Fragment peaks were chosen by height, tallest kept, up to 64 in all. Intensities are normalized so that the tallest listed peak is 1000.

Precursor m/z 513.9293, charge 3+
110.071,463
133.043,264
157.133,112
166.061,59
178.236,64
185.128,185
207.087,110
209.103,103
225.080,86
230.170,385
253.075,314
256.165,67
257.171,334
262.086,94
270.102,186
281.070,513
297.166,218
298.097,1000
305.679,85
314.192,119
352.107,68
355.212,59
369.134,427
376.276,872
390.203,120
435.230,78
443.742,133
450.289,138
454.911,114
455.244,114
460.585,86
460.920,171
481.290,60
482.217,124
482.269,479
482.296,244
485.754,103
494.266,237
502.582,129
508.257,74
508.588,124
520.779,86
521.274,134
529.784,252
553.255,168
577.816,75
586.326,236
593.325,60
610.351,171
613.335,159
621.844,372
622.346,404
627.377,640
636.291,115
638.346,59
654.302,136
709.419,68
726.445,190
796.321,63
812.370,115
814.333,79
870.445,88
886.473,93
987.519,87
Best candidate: C[Carbamidomethyl]HALATC[Carbamidomethyl]VNHK[TMT6plex], probability 99%
Modifications: carbamidomethylation on C1, carbamidomethylation on C7 and a TMT 6/10/11-plex tag on K11 | Chemical formula: C61[13C]4H107N20[15N]O18S2 | Intensity explained: 74% | Bond coverage: 10 of 10 | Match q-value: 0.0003 | Protein: Uromodulin (UMOD, A0ABI7Z939) | Protein positions: 122-132 | Protein's organism: Felis catus
Ion assignments: 110.071 immonium H, 133.043 a_1, 157.133 internal AL-CO, 185.128 internal AL, 209.103 internal HA, 230.170 cleaved tag, 256.165 internal ALA, 257.171 y_2++, 262.086 internal TC[Carbamidomethyl], 270.102 a_2, 298.097 b_2, 305.679 y_3-NH3++, 314.192 y_3++, 355.212 y_4-NH3++, 369.134 b_3, 376.276 y_1, 435.230 y_5-NH3++, 443.742 y_5++, 460.585 y_10+++, 482.217 b_4, 485.754 y_6-NH3++, 494.266 y_6++, 508.257 p-NH3+++, 508.588 p-NH3+++ M+1, 520.779 y_7-H2O++, 521.274 y_7-NH3++, 529.784 y_7++, 553.255 b_5, 577.816 y_8-NH3++, 586.326 y_8++, 610.351 y_3-NH3, 613.335 y_9-NH3++, 621.844 y_9++, 622.346 y_9++ M+1, 627.377 y_3, 636.291 b_6-H2O, 654.302 b_6, 709.419 y_4-NH3, 726.445 y_4, 796.321 b_7-H2O, 814.333 b_7, 886.473 y_5, 987.519 y_6

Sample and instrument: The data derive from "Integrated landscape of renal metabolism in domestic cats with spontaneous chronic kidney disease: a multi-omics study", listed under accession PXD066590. The sample material stems from Felis catus. Conditions of this sample: material: kidney medulla. Proteolytic enzyme: trypsin. The instrument used was Orbitrap Fusion Lumos.